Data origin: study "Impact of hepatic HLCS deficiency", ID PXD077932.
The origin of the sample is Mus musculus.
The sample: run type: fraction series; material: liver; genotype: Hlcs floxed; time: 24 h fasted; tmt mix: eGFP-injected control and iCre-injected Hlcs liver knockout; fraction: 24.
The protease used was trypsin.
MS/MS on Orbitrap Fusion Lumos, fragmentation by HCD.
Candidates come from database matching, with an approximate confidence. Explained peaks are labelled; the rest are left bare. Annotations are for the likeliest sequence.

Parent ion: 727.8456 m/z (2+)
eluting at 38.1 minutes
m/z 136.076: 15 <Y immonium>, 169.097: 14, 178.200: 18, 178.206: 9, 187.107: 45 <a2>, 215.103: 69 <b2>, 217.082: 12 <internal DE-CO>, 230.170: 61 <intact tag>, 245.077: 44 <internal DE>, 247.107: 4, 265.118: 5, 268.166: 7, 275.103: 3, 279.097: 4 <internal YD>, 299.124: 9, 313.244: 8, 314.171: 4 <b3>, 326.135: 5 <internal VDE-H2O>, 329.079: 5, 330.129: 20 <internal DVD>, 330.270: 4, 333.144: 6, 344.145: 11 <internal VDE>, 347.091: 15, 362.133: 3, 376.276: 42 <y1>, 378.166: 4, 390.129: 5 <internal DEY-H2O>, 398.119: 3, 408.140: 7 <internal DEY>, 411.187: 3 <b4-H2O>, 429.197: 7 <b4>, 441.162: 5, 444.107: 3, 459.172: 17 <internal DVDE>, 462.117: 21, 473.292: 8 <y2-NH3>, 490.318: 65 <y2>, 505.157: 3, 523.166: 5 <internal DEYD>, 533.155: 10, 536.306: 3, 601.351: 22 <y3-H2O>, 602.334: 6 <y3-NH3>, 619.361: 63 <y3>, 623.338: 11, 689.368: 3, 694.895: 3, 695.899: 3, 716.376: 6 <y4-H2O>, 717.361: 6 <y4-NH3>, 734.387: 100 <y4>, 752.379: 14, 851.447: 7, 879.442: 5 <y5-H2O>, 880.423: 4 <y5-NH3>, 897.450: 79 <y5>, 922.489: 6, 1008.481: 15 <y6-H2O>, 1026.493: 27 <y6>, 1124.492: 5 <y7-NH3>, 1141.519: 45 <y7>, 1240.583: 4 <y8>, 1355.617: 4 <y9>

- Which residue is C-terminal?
  K, that is, lysine.

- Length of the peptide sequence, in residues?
  It has 10 residues.

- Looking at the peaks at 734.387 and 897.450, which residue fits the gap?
  A difference of 163.063 is observed; it matches tyrosine (Y), residue mass 163.063.

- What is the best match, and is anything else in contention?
  VDVDEYDENK(+229.16)
Match confidence: 0.99

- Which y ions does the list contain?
  y1, y2, y3, y4, y5, y6, y7, y8 and y9.